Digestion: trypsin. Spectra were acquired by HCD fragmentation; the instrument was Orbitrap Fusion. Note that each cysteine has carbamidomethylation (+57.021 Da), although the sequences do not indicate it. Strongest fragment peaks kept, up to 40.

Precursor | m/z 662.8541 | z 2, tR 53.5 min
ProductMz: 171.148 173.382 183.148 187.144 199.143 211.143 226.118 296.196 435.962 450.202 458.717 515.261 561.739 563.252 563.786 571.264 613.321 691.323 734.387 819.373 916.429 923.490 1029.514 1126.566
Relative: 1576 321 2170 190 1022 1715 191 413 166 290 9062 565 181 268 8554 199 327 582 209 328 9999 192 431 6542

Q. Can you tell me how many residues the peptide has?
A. 11 residues in total.

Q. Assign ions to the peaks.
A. 171.15: a2 | 183.15: internal PL-28 | 199.14: b2 | 211.14: internal PL | 226.12: internal PQ | 296.20: b3 | 450.20: y7-17^2 | 458.72: y7^2 | 515.26: y8^2 | 563.25: y4 | 563.79: y9^2 | 613.32: y10^2 | 691.32: y5 | 819.37: y6 | 916.43: y7 | 1029.51: y8 | 1126.57: y9

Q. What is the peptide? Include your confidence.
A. VVPLPQQSWDR (99%)

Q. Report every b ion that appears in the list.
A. b2 and b3.

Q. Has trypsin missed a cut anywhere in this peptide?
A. No.

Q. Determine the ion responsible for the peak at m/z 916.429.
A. m/z 916.429 corresponds to y7, i.e. the last 7 residues (PQQSWDR), charge 1+.